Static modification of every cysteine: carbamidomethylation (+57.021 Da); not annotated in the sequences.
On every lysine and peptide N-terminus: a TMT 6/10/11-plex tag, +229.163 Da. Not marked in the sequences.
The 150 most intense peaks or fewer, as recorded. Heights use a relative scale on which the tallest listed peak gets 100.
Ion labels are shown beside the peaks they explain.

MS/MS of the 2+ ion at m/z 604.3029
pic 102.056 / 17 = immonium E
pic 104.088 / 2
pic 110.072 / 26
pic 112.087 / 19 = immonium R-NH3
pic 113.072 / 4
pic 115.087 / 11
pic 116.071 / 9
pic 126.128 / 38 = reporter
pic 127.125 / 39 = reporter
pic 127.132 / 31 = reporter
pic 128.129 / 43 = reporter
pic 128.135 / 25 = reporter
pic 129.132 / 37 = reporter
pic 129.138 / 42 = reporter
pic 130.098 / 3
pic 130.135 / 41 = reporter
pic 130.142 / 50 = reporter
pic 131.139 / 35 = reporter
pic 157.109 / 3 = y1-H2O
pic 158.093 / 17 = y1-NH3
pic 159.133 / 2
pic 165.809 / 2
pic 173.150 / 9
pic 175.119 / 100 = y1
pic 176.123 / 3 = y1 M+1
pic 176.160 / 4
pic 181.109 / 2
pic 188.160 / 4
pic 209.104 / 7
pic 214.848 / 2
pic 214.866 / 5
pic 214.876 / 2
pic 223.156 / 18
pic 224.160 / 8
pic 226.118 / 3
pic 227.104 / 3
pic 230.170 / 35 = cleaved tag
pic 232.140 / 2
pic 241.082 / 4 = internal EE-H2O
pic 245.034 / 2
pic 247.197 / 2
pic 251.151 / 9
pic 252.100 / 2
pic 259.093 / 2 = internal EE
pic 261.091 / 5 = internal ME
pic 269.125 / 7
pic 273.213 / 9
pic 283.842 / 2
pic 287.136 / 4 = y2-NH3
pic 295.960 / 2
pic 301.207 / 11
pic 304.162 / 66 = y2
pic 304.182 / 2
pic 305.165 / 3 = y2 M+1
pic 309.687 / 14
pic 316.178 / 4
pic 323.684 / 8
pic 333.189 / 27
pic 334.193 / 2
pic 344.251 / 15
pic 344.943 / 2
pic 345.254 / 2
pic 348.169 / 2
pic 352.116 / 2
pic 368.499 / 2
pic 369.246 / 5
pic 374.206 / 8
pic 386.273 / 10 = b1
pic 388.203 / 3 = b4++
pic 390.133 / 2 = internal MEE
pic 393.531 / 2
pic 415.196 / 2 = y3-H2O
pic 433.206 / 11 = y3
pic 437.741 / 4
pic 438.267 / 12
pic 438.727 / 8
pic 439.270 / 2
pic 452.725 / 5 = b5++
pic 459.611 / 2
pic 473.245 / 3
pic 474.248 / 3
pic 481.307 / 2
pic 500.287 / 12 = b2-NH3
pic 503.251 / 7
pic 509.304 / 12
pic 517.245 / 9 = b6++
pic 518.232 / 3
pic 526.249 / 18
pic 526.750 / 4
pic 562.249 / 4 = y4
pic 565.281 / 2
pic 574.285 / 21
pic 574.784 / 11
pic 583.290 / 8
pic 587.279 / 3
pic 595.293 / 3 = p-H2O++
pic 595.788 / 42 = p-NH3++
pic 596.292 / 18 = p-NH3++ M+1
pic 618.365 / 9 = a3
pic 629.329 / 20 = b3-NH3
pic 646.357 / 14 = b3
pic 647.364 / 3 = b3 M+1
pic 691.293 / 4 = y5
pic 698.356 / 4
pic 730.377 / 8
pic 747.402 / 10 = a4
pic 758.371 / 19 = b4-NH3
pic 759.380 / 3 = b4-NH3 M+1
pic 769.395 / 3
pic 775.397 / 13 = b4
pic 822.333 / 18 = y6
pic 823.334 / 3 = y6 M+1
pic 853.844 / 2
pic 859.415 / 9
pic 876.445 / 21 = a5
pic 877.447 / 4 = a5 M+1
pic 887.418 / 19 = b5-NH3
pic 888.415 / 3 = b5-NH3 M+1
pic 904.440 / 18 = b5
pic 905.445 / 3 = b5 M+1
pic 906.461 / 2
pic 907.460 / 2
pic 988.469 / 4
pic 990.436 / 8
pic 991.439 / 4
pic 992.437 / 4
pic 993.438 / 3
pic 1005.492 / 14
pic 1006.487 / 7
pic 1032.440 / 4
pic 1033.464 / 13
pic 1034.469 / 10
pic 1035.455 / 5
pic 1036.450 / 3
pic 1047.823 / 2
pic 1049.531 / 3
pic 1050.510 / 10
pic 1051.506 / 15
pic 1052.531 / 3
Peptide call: RMEEEER (confidence 99%)
PTMs: only the fixed ones; Formula: C45[13C]4H83N14[15N]O18S; Mass error: +3.9 ppm; Share of listed intensity explained: 64%; Backbone bonds with an ion: 6 of 6; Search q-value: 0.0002; Organism: Mus musculus; Neutral mass: 1206.591 Da

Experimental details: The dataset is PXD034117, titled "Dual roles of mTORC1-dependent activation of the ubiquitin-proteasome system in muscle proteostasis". Sample species: Mus musculus. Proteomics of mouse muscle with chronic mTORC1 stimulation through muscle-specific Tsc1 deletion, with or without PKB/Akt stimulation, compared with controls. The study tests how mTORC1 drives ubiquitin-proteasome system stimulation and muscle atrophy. The sample: material: skeletal muscle. Peptides were produced with trypsin as the protease. Spectra were acquired on Q Exactive HF.